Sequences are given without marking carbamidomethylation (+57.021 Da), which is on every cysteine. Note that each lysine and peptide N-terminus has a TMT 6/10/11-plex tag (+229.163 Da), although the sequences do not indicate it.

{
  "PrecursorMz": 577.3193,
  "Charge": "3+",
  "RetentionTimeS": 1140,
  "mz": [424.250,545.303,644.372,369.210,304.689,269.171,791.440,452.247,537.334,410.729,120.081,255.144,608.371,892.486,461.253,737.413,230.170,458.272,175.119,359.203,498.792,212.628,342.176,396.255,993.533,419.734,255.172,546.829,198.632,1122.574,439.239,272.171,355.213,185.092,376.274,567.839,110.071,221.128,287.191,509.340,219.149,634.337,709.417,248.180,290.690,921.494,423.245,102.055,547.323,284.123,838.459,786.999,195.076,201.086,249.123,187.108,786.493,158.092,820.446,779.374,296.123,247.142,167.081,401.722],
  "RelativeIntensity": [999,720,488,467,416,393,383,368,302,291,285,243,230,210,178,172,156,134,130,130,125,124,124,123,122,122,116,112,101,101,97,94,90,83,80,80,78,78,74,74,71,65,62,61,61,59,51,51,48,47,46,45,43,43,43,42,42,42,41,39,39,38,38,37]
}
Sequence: GHLAETTFVSVSPR
Match confidence: 99%
Lower-ranked matches: none found
Modifications: only the fixed ones
Calculated monoisotopic mass: 1728.9362 Da
Protein match: Selenocysteine lyase (SCLY, A0A8V1A7S2)
Position in protein: 162-175
Protein's organism: Gallus gallus
Measured neutral mass: 1728.936 Da
What each peak is:
- b2, 424.250
- y5, 545.303
- y6, 644.372
- b5++, 369.210
- b4++, 304.689
- b3++, 269.171
- y7, 791.440
- b3, 537.334
- b6-H2O++, 410.729
- immonium F, 120.081
- y2-NH3, 255.144
- b4, 608.371
- y8, 892.486
- b7-H2O++, 461.253
- b5, 737.413
- intact tag, 230.170
- y4, 458.272
- y1, 175.119
- y3, 359.203
- b2++, 212.628
- y3-NH3, 342.176
- a2, 396.255
- y9, 993.533
- b6++, 419.734
- y10, 1122.574
- y2, 272.171
- SP internal, 185.092
- immonium H, 110.071
- y4-NH3++, 221.128
- b1, 287.191
- a3, 509.340
- FV-CO internal, 219.149
- a5, 709.417
- b7-H2O, 921.494
- immonium E, 102.055
- b6, 838.459
- AE internal, 201.086
- TF internal, 249.123
- VS internal, 187.108
- y1-NH3, 158.092
- b6-H2O, 820.446
- FV internal, 247.142
- SP-H2O internal, 167.081

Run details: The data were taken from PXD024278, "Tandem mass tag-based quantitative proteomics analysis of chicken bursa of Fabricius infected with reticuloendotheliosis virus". Origin (species): Gallus gallus. The sample: strain: specific-pathogen-free chicken; material: bursa of Fabricius; fraction: 8. Digest: trypsin. These are HCD spectra acquired on Q Exactive Plus.